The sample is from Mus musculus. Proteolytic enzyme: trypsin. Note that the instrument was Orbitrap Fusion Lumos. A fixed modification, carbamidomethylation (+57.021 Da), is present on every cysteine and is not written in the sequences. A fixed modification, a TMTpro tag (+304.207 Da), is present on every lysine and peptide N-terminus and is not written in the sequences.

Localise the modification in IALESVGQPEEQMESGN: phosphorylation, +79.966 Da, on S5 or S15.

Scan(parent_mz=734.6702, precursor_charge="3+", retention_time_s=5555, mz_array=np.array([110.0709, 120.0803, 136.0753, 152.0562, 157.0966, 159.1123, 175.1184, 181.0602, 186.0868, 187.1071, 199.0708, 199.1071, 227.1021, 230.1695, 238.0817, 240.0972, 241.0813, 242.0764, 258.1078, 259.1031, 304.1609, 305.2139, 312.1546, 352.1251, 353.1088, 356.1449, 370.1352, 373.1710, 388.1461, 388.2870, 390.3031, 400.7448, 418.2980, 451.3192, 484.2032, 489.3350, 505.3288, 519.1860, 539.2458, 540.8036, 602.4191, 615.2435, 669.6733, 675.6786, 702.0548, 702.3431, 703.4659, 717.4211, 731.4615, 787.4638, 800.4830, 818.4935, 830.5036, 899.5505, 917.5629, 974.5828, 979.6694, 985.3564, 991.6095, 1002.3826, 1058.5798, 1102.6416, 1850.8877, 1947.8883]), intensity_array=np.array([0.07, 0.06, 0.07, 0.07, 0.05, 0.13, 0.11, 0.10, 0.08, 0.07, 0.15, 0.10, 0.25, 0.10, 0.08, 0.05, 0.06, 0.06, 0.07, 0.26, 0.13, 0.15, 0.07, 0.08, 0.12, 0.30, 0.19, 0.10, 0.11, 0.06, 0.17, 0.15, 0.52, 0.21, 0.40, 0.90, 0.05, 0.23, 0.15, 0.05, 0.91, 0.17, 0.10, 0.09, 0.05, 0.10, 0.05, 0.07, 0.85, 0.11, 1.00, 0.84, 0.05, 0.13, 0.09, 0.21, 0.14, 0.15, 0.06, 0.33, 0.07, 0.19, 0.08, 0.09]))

Result: site S15, IALESVGQPEEQMES[Phospho]GN. The ions b5 at 818.4935, b7 at 974.5828 and b8 at 1102.6416 fit S15 and not S5.

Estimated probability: 99%
Peak assignments: 157.0966 (int(VG)), 159.1123 (int(SV-CO)), 186.0868 (int(GQ)), 187.1071 (int(SV)), 199.1071 (int(PE-CO)), 227.1021 (int(PE)), 240.0972 (int(EQ-H2O)), 258.1078 (int(EQ)), 259.1031 (y3-H3PO4), 305.2139 (cleaved tag), 356.1449 (int(PEE)), 373.1710 (int(ESVG)), 388.1461 (y4-H3PO4), 390.3031 (a1), 418.2980 (b1), 484.2032 (int(QPEE)), 489.3350 (b2), 519.1860 (y5-H3PO4), 602.4191 (b3), 615.2435 (int(PEEQM)), 703.4659 (a4), 731.4615 (b4), 800.4830 (b5-H2O), 818.4935 (b5), 899.5505 (b6-H2O), 917.5629 (b6), 974.5828 (b7), 1002.3826 (y9-H3PO4), 1102.6416 (b8)